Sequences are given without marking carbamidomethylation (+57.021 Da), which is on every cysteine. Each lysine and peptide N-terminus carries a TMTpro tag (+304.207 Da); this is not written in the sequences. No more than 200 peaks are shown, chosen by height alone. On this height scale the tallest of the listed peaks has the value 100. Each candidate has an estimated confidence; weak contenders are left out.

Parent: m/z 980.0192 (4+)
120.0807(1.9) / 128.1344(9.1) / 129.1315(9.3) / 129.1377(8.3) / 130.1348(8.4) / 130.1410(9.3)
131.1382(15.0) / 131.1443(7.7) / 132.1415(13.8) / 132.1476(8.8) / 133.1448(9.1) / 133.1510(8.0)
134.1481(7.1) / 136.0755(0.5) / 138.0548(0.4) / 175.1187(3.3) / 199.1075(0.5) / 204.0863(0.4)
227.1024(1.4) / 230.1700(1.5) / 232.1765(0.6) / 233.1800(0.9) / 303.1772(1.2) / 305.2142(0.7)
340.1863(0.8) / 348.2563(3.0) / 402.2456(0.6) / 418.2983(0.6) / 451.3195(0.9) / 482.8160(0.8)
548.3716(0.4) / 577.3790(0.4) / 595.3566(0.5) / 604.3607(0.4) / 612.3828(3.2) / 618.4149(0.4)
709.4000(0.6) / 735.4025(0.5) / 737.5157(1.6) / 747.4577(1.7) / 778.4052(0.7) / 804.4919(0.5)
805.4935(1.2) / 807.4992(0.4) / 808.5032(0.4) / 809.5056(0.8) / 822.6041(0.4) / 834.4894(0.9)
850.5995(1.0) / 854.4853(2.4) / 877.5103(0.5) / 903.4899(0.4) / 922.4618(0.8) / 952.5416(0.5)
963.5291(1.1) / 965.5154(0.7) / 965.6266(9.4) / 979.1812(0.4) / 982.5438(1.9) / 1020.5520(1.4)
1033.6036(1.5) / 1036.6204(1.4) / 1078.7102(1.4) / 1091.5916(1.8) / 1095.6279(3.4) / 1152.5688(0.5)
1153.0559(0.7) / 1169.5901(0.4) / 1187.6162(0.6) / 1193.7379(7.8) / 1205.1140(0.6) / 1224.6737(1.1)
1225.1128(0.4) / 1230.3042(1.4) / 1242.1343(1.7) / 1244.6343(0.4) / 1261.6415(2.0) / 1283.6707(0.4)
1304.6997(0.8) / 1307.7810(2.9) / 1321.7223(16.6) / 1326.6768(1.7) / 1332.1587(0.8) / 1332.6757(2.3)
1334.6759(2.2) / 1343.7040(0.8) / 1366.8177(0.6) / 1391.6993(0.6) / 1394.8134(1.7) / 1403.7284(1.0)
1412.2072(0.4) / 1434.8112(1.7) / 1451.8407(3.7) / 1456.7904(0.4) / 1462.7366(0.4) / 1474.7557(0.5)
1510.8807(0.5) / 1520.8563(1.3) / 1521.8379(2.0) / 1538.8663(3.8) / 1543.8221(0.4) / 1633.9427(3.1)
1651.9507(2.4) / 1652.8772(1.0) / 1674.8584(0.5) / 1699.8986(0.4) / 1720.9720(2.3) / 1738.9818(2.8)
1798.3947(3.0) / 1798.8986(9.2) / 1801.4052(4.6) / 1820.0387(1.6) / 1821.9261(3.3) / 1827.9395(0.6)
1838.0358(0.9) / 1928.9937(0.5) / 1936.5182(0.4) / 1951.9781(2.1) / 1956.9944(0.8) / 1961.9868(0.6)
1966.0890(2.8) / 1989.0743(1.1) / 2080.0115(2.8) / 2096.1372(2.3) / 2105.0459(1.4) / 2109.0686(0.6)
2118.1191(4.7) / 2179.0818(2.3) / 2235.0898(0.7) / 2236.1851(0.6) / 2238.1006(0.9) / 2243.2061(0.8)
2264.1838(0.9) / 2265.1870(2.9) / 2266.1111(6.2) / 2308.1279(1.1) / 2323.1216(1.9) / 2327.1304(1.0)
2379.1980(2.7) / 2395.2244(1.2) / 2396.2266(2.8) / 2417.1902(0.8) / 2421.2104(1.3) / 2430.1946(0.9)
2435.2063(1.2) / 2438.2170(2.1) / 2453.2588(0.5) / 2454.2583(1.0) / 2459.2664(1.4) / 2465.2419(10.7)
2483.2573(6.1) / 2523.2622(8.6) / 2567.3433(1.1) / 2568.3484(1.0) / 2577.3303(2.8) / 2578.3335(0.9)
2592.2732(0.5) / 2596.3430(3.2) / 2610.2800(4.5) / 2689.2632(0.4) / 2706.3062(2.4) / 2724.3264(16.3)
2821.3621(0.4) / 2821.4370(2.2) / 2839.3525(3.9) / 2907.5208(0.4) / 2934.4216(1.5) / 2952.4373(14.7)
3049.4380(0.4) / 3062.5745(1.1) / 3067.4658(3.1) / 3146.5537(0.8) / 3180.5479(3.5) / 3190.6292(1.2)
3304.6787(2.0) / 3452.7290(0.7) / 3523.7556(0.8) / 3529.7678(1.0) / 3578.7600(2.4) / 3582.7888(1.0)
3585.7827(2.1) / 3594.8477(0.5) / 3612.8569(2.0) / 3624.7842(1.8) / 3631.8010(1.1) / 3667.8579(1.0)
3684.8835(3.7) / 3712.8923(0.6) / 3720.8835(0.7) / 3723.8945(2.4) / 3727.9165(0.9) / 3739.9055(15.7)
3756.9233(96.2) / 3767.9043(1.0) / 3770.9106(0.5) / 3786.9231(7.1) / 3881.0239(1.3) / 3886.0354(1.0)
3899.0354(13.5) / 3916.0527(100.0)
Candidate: KLDLDNSGSLSVEEFMSLPELQQNPLVQR plus a sodium ion in place of a proton (+21.982 Da), site not determined
Chance of being right: 90%
Protein match: Calcineurin subunit B type 1 (Ppp3r1, P63100)
Taxon: Rattus norvegicus
Precursor neutral mass: 3916.048 Da
Matched peaks:
120.0807,imm. F
128.1344,tag reporter
129.1315,tag reporter
129.1377,tag reporter
130.1348,tag reporter
130.1410,tag reporter
131.1382,tag reporter
131.1443,tag reporter
132.1415,tag reporter
132.1476,tag reporter
133.1448,tag reporter
133.1510,tag reporter
134.1481,tag reporter
175.1187,y1
303.1772,y2
305.2142,cleaved tag
340.1863,internal LPE
402.2456,y3
595.3566,y5-NH3
612.3828,y5
709.4000,y6-NH3
737.5157,b1
822.6041,a2
850.5995,b2
854.4853,y7
965.5154,y8-NH3
965.6266,b3
982.5438,y8
1078.7102,b4
1095.6279,y9
1193.7379,b5
1224.6737,y10
1225.1128,y21-NH3++
1242.1343,b17++
1304.6997,y11-NH3
1307.7810,b6
1321.7223,y11
1366.8177,a7
1394.8134,b7
1434.8112,y12
1451.8407,b8
1510.8807,a9
1520.8563,b9-H2O
1521.8379,y13
1538.8663,b9
1633.9427,b10-H2O
1651.9507,b10
1652.8772,y14
1720.9720,b11-H2O
1738.9818,b11
1820.0387,b12-H2O
1838.0358,b12
1928.9937,y16
1989.0743,b13
2080.0115,y17
2118.1191,b14
2179.0818,y18
2265.1870,b15
2266.1111,y19
2379.1980,y20
2396.2266,b16
2465.2419,b17-H2O
2483.2573,b17
2523.2622,y22
2568.3484,a18
2592.2732,y23-H2O
2596.3430,b18
2610.2800,y23
2706.3062,y24-H2O
2724.3264,y24
2821.3621,y25-H2O
2839.3525,y25
2934.4216,y26-H2O
2952.4373,y26
3049.4380,y27-H2O
3067.4658,y27
3180.5479,y28

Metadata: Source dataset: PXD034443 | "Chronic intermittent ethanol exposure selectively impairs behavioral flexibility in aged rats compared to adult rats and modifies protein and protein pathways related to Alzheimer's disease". Organism: Rattus norvegicus. Sample conditions: material: hippocampus; time: aged (70 weeks old at start); tmt mix: ethanol gavage and water gavage rats; fraction: 17. Digestion: trypsin. Acquired on Q Exactive HF.